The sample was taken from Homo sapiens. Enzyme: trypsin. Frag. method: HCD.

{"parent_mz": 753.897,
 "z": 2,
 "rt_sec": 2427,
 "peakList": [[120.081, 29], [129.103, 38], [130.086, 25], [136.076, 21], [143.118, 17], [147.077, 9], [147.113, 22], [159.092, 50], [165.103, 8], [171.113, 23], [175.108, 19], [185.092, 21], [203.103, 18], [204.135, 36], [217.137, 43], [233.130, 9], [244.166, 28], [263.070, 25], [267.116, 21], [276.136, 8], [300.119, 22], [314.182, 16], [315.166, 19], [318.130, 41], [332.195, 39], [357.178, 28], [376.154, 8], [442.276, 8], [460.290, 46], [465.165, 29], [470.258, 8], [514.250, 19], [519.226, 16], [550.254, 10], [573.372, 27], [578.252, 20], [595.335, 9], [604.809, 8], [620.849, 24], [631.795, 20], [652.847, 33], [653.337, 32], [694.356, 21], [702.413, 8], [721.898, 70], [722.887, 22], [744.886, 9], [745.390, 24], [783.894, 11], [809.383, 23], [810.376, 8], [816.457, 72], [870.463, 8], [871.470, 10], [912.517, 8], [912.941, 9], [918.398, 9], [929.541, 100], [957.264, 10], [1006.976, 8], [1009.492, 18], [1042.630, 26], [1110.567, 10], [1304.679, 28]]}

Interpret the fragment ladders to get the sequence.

The precursor ion (m/z 753.897, charge 2+) has a neutral mass of 1505.779 Da.

Here is the y series, read from the C-terminus and starting from water plus a proton (19.018):
y1 147.113: +128.095 = K
y2 204.135: +57.022 = G
y3 332.195: +128.060 = Q
y4 460.290: +128.095 = K
y5 573.372: +113.082 = L/I
y6 702.413: +129.041 = E
y7 816.457: +114.044 = N
y8 929.541: +113.084 = L/I
y9 1042.630: +113.089 = L/I
y11 1304.679: +262.049 = a mass that would fit D + M(+15.99)
Whole peptide (MH+) minus the last y ion: 202.11 = a mass that would fit T + T

b series, N-terminal end first, starting from the mass of a proton (1.007):
b2 203.103: +202.096 = a mass that would fit A + M, or T + T
b3 318.130: +115.027 = D
b4 465.165: +147.035 = M(+15.99)
b5 578.252: +113.087 = L/I

From these steps alone: (202.096 Da)DM[Oxidation]LLNELKQGK. Each L may be isoleucine.

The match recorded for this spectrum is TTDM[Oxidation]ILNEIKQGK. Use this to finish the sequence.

TT weighs 202.095, for the gap of 202.096.
Calculated mass 1505.776 Da; observed 1505.779 Da.

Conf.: secure
Fragment matches: 129.10 (y1-H2O) | 130.09 (y1-NH3) | 147.11 (y1) | 175.11 (a2) | 185.09 (b2-H2O) | 203.10 (b2) | 204.14 (y2) | 263.07 (DM[Oxidation] internal) | 300.12 (b3-H2O) | 314.18 (y3-H2O) | 315.17 (y3-NH3) | 318.13 (b3) | 332.20 (y3) | 357.18 (LNE internal) | 376.15 (DM[Oxidation]I internal) | 442.28 (y4-H2O) | 460.29 (y4) | 465.17 (b4) | 470.26 (ILNE internal) | 514.25 (b5-CH4SO) | 550.25 (a5) | 573.37 (y5) | 578.25 (b5) | 595.34 (y10^2) | 620.85 (y11-CH4SO^2) | 652.85 (y11^2) | 702.41 (y6) | 721.90 (parent-CH4SO^2) | 744.89 (parent-H2O^2) | 816.46 (y7) | 912.52 (y8-NH3) | 929.54 (y8) | 1042.63 (y9) | 1304.68 (y11)